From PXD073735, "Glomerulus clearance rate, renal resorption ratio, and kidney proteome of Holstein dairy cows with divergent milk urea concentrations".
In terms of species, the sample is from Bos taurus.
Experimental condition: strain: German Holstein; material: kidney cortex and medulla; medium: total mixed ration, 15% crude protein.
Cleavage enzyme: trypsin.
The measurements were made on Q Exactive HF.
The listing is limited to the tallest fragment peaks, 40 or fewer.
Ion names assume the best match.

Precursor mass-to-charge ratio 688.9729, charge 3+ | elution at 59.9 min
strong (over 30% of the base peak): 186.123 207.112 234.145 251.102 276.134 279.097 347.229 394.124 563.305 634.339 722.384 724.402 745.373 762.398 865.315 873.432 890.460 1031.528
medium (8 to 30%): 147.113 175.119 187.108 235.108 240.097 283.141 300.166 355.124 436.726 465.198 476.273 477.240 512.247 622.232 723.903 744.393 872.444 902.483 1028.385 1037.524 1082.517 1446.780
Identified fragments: 634.339: y6 | 762.398: y7 | 394.124: b3 | 563.305: y5 | 873.432: y8-NH3 | 890.460: y8 | 745.373: y7-NH3 | 234.145: y2 | 865.315: b8 | 279.097: b2 | 276.134: FQ internal | 347.229: y3 | 251.102: a2 | 1037.524: y9 | 436.726: y8-H2O++ | 147.113: y1 | 622.232: b5 | 1028.385: b9 | 744.393: y7-H2O | 872.444: y8-H2O | 476.273: y4
Sequence: YDDVEGAN(+0.98)YFQQASELSK
How sure: fairly confident, 95%
Modified residues: deamidation on N8
Elemental formula: C90H129N21O35
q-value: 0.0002
Species: Bos taurus
Precursor neutral mass: 2063.897 Da
Residues the ladder does not order: Y1-D2, V4-E5, G6-N8